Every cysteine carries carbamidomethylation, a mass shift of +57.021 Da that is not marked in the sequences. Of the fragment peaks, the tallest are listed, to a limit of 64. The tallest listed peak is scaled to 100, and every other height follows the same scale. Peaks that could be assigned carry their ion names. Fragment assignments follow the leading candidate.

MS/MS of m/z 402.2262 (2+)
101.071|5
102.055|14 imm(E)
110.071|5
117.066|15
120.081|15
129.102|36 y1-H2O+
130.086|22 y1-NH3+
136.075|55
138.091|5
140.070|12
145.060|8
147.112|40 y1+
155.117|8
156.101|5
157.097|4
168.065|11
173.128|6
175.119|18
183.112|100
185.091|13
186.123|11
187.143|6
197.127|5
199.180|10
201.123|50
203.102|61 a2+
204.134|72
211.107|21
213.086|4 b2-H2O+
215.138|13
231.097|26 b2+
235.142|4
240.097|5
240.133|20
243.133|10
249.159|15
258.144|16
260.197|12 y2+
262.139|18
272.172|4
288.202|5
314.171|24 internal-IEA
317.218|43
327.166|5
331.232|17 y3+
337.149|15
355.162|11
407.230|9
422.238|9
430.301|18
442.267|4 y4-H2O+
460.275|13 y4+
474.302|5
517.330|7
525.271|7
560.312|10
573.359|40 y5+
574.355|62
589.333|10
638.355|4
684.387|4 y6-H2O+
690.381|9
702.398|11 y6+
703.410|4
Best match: TEIEALK
Match confidence: leaning
Also possible: TELEALK [doubtful]
Leucine and isoleucine cannot be told apart here.
Measured neutral mass: 802.438 Da

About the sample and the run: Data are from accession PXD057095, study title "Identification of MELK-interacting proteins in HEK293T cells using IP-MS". organism=Homo sapiens. The sample: strain: HEK293T; material: cell lysate; extract: anti-FLAG immunoprecipitate, 3×FLAG peptide eluate; time: 48 h after transfection. Digestion of the proteins employed trypsin. Spectra from Q Exactive HF, fragmentation method HCD.